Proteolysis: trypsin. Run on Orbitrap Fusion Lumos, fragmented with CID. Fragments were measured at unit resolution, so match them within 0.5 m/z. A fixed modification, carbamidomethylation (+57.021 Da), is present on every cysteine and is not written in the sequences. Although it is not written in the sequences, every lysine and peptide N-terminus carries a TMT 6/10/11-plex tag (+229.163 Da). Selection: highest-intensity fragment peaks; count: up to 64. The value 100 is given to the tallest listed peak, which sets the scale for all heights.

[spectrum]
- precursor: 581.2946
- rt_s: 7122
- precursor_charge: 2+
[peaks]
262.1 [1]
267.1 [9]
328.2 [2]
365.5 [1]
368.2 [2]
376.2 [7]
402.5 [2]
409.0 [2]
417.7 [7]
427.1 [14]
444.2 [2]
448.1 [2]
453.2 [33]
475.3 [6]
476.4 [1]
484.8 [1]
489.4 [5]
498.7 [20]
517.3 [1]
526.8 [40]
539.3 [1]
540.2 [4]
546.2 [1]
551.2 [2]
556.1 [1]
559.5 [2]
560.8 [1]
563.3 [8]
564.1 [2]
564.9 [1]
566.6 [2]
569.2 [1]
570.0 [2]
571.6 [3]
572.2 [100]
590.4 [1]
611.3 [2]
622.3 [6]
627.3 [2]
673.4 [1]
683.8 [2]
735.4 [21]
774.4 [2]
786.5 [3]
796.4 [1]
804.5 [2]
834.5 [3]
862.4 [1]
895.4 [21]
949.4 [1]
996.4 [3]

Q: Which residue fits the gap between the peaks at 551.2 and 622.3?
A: Gap: 71.1 | Match: alanine (A) | Residue mass: 71.0

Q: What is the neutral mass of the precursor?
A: 1160.575 Da, calculated as (m/z − 1.00728) × 2.

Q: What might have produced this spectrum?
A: SAYALCTF
Confidence: very strong

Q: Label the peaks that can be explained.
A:
- 267.1: y2
- 427.1: y3
- 540.2: y4
- 551.2: b3
- 572.2: prec-H2O++
- 622.3: b4
- 735.4: b5
- 895.4: b6
- 996.4: b7

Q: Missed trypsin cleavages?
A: No site was missed.